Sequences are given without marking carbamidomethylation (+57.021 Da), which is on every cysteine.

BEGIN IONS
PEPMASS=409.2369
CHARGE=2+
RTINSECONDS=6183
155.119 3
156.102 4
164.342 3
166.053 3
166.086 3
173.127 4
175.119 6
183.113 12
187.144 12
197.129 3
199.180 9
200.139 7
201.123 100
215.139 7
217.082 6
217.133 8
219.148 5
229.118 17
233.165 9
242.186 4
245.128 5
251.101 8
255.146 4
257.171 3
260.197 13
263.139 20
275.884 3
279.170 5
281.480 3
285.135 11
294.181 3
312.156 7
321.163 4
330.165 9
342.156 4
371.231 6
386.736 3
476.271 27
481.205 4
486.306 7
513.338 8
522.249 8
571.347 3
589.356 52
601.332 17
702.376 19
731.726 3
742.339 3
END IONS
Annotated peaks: 260.197 y2+ +LK, 476.271 y4+ +SE, 589.356 y5+ +L, 229.118 b2+ +DL, 242.186 y2-H2O+, 371.231 y3-H2O+, 571.347 y5-H2O+, 201.123 a2+, 217.082 SE internal, 312.156 LSE-H2O internal, 330.165 LSE internal
Call: DLLSELK
Match confidence: fair
Observed mass: 816.459 Da

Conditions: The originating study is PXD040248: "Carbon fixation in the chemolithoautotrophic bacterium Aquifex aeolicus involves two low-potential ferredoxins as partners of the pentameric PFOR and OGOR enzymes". In terms of species, the sample is from Aquifex aeolicus. Conditions of this sample: strain: VF5; material: cells; medium: SME mineral medium with thiosulfate under H2/CO2; time: late exponential phase; extract: total protein extract (5% SDS), S-Trap digestion. Enzyme: trypsin. Instrument: Q Exactive, HCD.